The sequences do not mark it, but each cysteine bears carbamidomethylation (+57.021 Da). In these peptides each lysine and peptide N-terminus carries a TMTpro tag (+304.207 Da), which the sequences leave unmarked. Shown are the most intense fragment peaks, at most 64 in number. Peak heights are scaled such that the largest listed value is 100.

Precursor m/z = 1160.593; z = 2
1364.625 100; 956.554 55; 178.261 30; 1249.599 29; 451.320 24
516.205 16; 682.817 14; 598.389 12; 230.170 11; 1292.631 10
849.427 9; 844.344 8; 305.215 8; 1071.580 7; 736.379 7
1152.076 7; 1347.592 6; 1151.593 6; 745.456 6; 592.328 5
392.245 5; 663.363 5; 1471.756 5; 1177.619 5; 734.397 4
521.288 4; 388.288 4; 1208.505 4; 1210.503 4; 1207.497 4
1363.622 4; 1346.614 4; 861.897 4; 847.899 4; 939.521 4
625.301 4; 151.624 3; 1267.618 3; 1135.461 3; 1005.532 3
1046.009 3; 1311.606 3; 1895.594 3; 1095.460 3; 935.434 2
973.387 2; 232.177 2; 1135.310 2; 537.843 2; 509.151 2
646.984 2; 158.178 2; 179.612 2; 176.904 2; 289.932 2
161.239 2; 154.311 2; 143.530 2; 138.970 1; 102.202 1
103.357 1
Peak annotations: 451.320 y1; 598.389 y2; 745.456 y3; 956.554 y5; 1071.580 y6; 1471.756 y9; 736.379 y9 2+; 392.245 b1; 521.288 b2; 592.328 b3; 663.363 b4; 734.397 b5; 849.427 b6; 1005.532 b7; 1249.599 b9; 625.301 b9 2+; 1364.625 b10; 682.817 b10 2+; 861.897 b13 2+; 935.434 b14 2+; 939.521 y5-NH3; 1346.614 b10-H2O; 1347.592 b10-NH3; 1151.593 parent-H2O 2+; 1152.076 parent-NH3 2+; 516.205 internal-DRED; 305.215 intact tag
Peptide matches:
  SEAAADREDDPNFFK (secure, 99%)
Chemical formula: C89[13C]14H156N22[15N]4O34; Explained intensity: 72%; Bond coverage: 12 of 14; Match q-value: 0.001; From protein: Glutamate dehydrogenase 1, mitochondrial (Glud1, P26443); Species: Mus musculus; Observed mass: 2319.171 Da; Stretches of unproven order: E8-D9, P11-N12

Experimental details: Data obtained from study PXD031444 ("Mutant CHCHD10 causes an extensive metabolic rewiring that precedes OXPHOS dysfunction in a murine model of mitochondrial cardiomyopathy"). Sample: Mus musculus. The sample: material: heart. Proteins were digested with trypsin. Instrument and fragmentation method: Orbitrap Fusion Lumos, HCD.